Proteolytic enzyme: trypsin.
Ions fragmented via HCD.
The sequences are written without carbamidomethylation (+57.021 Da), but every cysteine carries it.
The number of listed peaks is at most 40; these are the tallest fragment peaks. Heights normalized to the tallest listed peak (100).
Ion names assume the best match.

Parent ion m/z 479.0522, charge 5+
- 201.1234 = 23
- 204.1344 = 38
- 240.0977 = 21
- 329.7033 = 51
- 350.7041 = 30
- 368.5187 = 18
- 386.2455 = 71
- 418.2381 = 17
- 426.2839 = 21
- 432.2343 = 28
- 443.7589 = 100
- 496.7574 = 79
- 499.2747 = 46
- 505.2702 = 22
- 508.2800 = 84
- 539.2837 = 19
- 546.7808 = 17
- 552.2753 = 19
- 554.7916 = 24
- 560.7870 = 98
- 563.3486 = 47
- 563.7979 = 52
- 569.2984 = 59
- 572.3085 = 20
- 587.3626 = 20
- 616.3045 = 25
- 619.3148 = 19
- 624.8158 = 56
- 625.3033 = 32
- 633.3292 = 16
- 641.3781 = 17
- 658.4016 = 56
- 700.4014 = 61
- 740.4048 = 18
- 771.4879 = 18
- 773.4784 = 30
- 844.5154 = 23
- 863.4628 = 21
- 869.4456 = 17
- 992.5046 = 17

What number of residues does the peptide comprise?
It has 19 residues.

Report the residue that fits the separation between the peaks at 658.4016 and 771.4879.
The difference is 113.0863, which corresponds to leucine or isoleucine (L/I), residue mass 113.0841.

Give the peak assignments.
y2+	204.1344
y5+	587.3626
y6+	658.4016
y6++	329.7033
y7+	771.4879
y7++	386.2455
y8++	443.7589
y9++	508.2800
y10++	572.3085
b3+	426.2839
b5+	700.4014
b5++	350.7041
b6+	863.4628
b6++	432.2343
b7+	992.5046
b7++	496.7574
b8++	560.7870
b9++	624.8158
y6-NH3+	641.3781
y9-H2O++	499.2747
y10-NH3++	563.7979
b8-NH3++	552.2753
b9-NH3++	616.3045

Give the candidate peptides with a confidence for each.
(carb)-LLRHHYEQQQEDLARNLGK
Estimated probability: 0.99
Other contenders: -

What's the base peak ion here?
m/z 443.7589, ion y8++, the last 8 residues (DLARNLGK), charge 2+.

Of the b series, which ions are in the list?
b3, b5, b6, b7, b8 and b9.